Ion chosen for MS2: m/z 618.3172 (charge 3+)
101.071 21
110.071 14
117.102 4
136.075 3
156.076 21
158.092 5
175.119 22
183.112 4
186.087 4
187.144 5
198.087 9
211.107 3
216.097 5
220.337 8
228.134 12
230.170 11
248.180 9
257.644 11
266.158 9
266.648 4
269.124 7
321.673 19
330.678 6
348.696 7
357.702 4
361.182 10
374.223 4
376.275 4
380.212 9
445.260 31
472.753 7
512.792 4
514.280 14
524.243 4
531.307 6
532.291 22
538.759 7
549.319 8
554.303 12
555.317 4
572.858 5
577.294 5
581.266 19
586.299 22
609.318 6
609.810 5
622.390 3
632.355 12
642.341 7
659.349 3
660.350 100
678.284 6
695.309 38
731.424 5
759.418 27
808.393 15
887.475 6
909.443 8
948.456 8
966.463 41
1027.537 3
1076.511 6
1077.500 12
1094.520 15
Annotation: 101.071 imm. Q | 136.075 imm. Y | 158.092 y1-NH3 | 175.119 y1 | 186.087 QG internal | 198.087 SQ-H2O internal | 216.097 SQ internal | 228.134 QV internal | 230.170 tag ion | 361.182 y3 | 374.223 b2 | 445.260 b3 | 514.280 b4-H2O | 524.243 y4 | 532.291 b4 | 538.759 y10-H2O²⁺ | 581.266 y5 | 632.355 a5 | 642.341 b5-H2O | 660.350 b5 | 678.284 y6-NH3 | 695.309 y6 | 731.424 a6 | 759.418 b6 | 808.393 y7 | 887.475 b7 | 909.443 y8 | 948.456 y9-H2O | 966.463 y9 | 1027.537 b9-H2O | 1076.511 y10-H2O | 1077.500 y10-NH3 | 1094.520 y10
Likeliest peptide: (tmt)-SGASQVQGTINGYGER, very high, 99%
PTMs: a TMT 6/10/11-plex tag on the N-terminus | Theoretical neutral mass: 1851.9278 Da | Precursor error: +1.1 ppm | Intensity explained: 68% | Cleavages seen: 13 of 15 | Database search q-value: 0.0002

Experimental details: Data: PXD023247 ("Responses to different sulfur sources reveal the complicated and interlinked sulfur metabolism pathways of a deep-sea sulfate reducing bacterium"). Derived from Oceanidesulfovibrio marinus. Recorded for this sample: run type: fraction series; strain: CS1; material: cells. Enzyme used for proteolysis: trypsin. Fragmentation: HCD; instrument: Q Exactive Plus.